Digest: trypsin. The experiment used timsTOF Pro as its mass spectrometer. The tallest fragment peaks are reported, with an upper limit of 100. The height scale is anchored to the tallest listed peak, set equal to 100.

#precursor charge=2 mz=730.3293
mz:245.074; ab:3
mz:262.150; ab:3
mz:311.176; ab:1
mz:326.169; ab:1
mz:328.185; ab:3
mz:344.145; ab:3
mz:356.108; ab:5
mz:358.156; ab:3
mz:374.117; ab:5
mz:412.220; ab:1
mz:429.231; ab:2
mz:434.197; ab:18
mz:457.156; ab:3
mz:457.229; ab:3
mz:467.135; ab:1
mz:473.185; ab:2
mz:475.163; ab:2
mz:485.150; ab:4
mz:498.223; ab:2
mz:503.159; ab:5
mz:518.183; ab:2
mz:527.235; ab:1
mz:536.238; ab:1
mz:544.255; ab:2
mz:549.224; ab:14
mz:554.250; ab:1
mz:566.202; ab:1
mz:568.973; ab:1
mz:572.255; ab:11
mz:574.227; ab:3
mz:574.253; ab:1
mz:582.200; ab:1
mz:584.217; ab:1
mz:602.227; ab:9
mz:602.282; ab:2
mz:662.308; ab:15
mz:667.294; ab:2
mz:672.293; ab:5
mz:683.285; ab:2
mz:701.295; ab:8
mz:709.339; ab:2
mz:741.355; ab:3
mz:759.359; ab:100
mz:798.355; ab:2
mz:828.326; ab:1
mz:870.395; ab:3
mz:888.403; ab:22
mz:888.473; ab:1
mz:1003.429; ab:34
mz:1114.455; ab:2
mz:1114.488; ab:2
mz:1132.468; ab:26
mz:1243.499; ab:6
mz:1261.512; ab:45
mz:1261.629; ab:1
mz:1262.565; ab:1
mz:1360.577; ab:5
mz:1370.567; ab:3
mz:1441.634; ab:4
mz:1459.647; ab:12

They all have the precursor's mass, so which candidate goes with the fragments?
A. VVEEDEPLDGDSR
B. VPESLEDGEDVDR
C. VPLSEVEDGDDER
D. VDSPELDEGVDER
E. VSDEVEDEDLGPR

Option A.

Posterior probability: 99%
Marked peaks: 245.074: internal ED, 262.150: y2, 326.169: internal PLD, 328.185: b3, 356.108: internal EED-H2O, 374.117: internal EED, 429.231: a4, 434.197: y4, 457.229: b4, 473.185: internal VEED, 503.159: internal EEDE, 544.255: a5, 549.224: y5, 572.255: b5, 662.308: y6, 683.285: b6-H2O, 701.295: b6, 741.355: y7-H2O, 759.359: y7, 798.355: b7, 870.395: y8-H2O, 888.403: y8, 1003.429: y9, 1114.455: y10-H2O, 1132.468: y10, 1243.499: y11-H2O, 1261.512: y11, 1360.577: y12, 1459.647: precursor